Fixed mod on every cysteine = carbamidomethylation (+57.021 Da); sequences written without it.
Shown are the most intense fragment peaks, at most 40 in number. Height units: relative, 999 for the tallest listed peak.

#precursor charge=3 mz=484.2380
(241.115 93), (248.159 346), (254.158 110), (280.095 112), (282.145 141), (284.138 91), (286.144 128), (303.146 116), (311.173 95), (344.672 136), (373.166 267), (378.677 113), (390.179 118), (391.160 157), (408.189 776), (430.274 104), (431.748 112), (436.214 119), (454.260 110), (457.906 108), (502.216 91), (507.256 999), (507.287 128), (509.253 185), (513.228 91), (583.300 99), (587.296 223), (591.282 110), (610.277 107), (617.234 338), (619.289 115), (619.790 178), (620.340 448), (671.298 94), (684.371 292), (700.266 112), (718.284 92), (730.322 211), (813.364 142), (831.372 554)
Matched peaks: y2 = 248.16, y3 = 408.19, y4 = 507.26, y5 = 620.34, b5 = 587.30, b7 = 831.37, y3-18 = 390.18, y3-17 = 391.16, y10-17^2+ = 610.28, b4-18 = 454.26, b7-18 = 813.36, int(KED) = 373.17
Possible peptides: {"TLKEDEDIVCTK": "90%"}
Modifications: only the fixed ones; Molecular formula: C60H103N15O24S; Intensity explained: 53%; Backbone bonds with an ion: 5 of 11; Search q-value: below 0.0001; Protein: Proliferation marker protein Ki-67 (Mki67, E9PVX6); Position in protein: 3160-3171; Species: Mus musculus; Neutral mass: 1449.692 Da

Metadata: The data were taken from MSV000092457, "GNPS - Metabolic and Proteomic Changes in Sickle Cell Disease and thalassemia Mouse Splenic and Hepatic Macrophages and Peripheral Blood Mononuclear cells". Sample origin: Mus musculus. Recorded for this sample: material: spleen macrophages; health: beta-thalassemia; genotype: Hbbth3/+ (heterozygous beta1/beta2 globin deletion). The sample was digested using trypsin. The mass spectrometer used for acquisition was timsTOF Pro 2.